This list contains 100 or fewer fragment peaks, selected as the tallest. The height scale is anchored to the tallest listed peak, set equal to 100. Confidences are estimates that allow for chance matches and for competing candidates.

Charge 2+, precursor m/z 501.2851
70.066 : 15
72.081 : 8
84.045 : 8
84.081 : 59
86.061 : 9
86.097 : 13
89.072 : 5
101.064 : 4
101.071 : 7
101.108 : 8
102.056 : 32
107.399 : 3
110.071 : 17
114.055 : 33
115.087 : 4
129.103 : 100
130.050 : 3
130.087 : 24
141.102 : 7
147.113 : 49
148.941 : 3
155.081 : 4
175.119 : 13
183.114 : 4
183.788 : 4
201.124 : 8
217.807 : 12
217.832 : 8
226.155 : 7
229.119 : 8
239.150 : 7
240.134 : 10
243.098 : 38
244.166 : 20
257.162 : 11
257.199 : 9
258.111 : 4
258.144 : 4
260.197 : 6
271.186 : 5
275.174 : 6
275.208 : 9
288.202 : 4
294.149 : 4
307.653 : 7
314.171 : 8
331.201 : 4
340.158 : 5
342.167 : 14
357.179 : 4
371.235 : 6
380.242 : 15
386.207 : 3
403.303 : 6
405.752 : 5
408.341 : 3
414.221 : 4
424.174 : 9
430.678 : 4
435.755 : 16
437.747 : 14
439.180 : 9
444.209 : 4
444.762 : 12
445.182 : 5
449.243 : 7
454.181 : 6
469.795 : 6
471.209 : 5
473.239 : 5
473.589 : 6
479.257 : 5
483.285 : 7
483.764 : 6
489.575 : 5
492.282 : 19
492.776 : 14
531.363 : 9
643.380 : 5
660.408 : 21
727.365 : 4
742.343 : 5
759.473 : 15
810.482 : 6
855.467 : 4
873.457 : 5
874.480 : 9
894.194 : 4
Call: [+42.0106]-AEVEQKKK
Estimated confidence: 99%
Calculated mass: 1000.5553 Da
Backbone bonds with an ion: 7 of 7
Source protein: Small ribosomal subunit protein uS19 (Rps15, P62843)
Residues: 2-9
Precursor neutral mass: 1000.556 Da
Order taken from the database: none
Annotated peaks: 72.081: imm V, 84.045: imm E-H2O, 84.081: imm K-NH3, 86.061: a1, 101.071: imm Q, 101.108: imm K, 102.056: imm E, 114.055: b1, 129.103: y1-H2O, 130.087: y1-NH3, 147.113: y1, 243.098: b2, 257.199: y2-H2O, 275.208: y2, 314.171: a3, 342.167: b3, 357.179: internal VEQ, 371.235: y6-H2O²⁺, 380.242: y6²⁺, 386.207: internal EQK, 403.303: y3, 435.755: y7-H2O²⁺, 444.762: y7²⁺, 471.209: b4, 492.282: precursor-H2O²⁺, 492.776: precursor-NH3²⁺, 531.363: y4, 643.380: y5-NH3, 660.408: y5, 727.365: b6, 759.473: y6, 855.467: b7

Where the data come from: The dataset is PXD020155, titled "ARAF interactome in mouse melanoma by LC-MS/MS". Taxon: Mus musculus. The sample: strain: NRAS-mutated mouse melanoma cells; material: cultured melanoma cells; medium: HAM F-12 with 10% fetal bovine serum; extract: anti-ARAF immunoprecipitation, on-bead tryptic digest. Protease used: trypsin. Precursors were fragmented using HCD; instrument: Q Exactive HF-X.